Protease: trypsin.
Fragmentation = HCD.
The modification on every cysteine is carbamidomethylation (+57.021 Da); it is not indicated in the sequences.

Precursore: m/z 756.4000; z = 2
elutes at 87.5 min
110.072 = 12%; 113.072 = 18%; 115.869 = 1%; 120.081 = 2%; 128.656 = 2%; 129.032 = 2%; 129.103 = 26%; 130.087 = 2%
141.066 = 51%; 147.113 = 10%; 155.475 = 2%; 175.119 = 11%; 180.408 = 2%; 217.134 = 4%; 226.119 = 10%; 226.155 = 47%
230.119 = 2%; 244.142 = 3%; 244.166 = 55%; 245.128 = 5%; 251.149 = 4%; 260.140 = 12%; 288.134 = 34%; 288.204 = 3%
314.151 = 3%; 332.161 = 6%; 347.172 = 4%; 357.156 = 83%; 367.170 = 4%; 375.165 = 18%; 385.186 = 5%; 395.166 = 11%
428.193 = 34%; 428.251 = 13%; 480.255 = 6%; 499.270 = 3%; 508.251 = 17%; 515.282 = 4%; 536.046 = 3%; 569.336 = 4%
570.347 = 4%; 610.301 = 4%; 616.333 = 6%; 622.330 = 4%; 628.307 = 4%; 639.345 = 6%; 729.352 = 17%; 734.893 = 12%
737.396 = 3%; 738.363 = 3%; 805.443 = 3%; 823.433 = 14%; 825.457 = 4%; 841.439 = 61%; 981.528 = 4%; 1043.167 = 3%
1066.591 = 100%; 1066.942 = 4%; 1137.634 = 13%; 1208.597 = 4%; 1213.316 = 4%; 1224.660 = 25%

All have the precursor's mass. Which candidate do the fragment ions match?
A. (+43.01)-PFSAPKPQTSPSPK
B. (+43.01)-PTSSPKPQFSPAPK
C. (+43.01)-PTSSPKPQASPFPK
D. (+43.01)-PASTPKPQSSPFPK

(+43.01)-PFSAPKPQTSPSPK, candidate A. The counts of b and y ions that match are 12 for A, 4 for B, 4 for C and 3 for D.

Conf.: confident
Peak identities:
| m/z | ion |
|---|---|
| 147.113 | y1 |
| 244.166 | y2 |
| 428.251 | y4 |
| 515.282 | y5 |
| 616.333 | y6 |
| 841.439 | y8 |
| 1066.591 | y10 |
| 1137.634 | y11 |
| 1224.660 | y12 |
| 141.066 | b1 |
| 288.134 | b2 |
| 375.165 | b3 |
| 129.103 | y1-H2O |
| 130.087 | y1-NH3 |
| 226.155 | y2-H2O |
| 823.433 | y8-H2O |
| 357.156 | b3-H2O |
| 428.193 | b4-H2O |
| 113.072 | a1 |
| 260.140 | a2 |
| 347.172 | a3 |
| 226.119 | int PQ |
| 639.345 | int PKPQTS |
| 120.081 | F immonium |